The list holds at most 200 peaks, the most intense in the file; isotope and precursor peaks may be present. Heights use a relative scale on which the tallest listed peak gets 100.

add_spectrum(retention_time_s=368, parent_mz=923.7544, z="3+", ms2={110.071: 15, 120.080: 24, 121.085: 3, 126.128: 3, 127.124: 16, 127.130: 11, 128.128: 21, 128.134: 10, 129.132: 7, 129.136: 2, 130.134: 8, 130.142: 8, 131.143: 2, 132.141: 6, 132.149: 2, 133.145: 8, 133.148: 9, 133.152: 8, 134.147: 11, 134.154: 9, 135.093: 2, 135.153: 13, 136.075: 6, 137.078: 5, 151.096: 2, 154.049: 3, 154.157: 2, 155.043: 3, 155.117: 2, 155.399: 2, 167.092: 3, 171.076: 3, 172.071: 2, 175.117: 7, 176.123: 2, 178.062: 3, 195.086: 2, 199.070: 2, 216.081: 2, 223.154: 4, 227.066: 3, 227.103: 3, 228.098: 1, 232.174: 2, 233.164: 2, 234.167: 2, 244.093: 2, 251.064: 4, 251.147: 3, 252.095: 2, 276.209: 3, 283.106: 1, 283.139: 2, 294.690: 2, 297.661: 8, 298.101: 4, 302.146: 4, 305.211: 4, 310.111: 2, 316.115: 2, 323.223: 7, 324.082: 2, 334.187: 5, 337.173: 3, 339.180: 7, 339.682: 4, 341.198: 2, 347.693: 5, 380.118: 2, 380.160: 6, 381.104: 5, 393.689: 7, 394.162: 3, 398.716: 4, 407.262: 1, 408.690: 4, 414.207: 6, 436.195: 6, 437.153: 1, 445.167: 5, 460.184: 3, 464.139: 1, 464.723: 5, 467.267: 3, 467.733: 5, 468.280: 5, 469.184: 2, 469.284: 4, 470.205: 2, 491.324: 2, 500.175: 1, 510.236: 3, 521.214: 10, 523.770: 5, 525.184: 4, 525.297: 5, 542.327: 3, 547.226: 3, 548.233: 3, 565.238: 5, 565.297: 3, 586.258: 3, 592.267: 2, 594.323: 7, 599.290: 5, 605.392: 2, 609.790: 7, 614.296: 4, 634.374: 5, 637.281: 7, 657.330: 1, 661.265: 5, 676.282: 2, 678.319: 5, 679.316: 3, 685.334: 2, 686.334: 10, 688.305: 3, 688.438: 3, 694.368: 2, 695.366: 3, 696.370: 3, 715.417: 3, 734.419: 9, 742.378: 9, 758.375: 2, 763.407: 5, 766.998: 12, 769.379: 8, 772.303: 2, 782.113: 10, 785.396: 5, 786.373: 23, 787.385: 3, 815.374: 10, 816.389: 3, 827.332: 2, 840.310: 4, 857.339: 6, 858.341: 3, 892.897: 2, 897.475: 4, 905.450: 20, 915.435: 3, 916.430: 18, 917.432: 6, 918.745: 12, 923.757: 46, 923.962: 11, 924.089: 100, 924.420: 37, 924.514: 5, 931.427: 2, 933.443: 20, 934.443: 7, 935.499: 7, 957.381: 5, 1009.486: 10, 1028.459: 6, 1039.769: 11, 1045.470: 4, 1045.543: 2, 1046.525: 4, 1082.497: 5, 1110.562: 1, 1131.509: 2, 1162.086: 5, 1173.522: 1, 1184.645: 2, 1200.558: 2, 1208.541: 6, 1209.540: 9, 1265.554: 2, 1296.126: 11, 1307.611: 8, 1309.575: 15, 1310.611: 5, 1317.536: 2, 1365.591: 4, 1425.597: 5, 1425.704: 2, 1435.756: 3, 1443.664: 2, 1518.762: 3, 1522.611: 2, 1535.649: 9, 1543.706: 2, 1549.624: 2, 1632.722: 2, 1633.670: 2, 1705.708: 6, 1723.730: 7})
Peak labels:
ion	m/z
y1 +R	175.117
y3 +TC[Carbamidomethyl]	436.195
y4 +E	565.238
y5 +L	678.319
y6 +H	815.374
y7 +T	916.430
y8 +E	1045.470
y9 +Y	1208.541
y10 +T	1309.575
y14	1723.730
b1 +[TMTpro]-Y	468.280
b2 +G	525.297
b3 +C[Carbamidomethyl]	685.334
b4 +T	786.373
b5 +F	933.443
b6 +I	1046.525
y4-18	547.226
y12-17	1535.649
y14-18	1705.708
b5-18	915.435
b8-17	1200.558
b10-17	1443.664
b11-18	1543.706
b18-17^2	1209.540
a3	657.330
a4	758.375
a5	905.450
precursor^3	923.757
internal TYE	394.162
immonium H	110.071
immonium F	120.080
immonium Y	136.075
intact tag	305.211
reporter	126.128
reporter	127.124
reporter	127.130
reporter	128.128
reporter	128.134
reporter	129.132
reporter	129.136
reporter	130.134
reporter	130.142
reporter	131.143
reporter	132.141
reporter	132.149
reporter	133.145
reporter	133.148
reporter	133.152
reporter	134.147
reporter	134.154
reporter	135.153
immonium F 13C	121.085
y1 13C	176.123
b1 13C	469.284
y5 13C	679.316
y7 13C	917.432
precursor^3 13C	924.089
precursor^3 13C2	924.420
b5 13C	934.443
Rank 1: [TMTpro]-YGC[Carbamidomethyl]TFIGNQDTYETHLETC[Carbamidomethyl]R
How sure: 99%
Modifications: a TMTpro tag on the N-terminus, carbamidomethylation on C3 and carbamidomethylation on C19; Calculated mass: 2768.2495 Da; Precursor mass error: -2.9 ppm; Cleavages seen: 15 of 19; Source protein: E3 ubiquitin-protein ligase TRAF7 (TRAF7, Q6Q0C0); Location: 264-283

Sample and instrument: The biological material was derived from Homo sapiens. Conditions of this sample: run type: fraction series; material: spinal cord tissue; extract: high-pH reversed-phase peptide fraction; fraction: 62. Cleaved with trypsin. How were the spectra acquired? On Orbitrap Astral, using HCD.